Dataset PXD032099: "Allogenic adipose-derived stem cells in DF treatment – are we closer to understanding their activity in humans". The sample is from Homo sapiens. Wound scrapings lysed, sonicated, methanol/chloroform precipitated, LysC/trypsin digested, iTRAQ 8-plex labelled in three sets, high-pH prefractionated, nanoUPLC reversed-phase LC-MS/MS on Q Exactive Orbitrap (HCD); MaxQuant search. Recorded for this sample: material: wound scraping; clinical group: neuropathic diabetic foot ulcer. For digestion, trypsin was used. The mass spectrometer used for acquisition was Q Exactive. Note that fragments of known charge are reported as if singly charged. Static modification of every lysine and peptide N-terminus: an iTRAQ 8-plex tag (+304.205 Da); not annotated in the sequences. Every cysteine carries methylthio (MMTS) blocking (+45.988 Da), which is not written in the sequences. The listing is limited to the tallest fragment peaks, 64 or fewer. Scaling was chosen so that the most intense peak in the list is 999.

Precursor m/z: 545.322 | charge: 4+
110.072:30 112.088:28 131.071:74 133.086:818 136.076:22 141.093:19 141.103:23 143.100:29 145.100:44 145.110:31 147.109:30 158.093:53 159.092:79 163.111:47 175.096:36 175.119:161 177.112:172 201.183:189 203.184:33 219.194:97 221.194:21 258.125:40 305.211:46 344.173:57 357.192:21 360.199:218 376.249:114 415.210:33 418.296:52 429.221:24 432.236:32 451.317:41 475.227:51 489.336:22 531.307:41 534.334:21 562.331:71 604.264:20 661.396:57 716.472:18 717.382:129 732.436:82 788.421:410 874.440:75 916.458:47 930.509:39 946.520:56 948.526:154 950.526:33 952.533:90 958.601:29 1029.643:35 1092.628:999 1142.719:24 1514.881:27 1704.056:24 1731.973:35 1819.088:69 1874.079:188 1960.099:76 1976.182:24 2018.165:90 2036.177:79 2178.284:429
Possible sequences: {"LAARLEALKEN[Deamidated]GGAR": "highly likely"}
Molecular formula: C80[13C]14H164N28[15N]2O28
Explained intensity: 20%
Protein match: Apolipoprotein A-I (APOA1, P02647)
Protein's organism: Homo sapiens
Measured neutral mass: 2177.259 Da
Stretches of unproven order: A3-R4, L5-E6, G12-A14
Matched peaks: 175.119 [y1] | 360.199 [y4] | 475.227 [y5] | 604.264 [y6] | 418.296 [b1] | 489.336 [b2] | 716.472 [b4] | 958.601 [b6] | 1029.643 [b7] | 1142.719 [b8] | 1704.056 [b10] | 1819.088 [b11] | 158.093 [y1-NH3] | 2178.284 [p] | 112.088 [immonium R-NH3] | 305.211 [cleaved tag]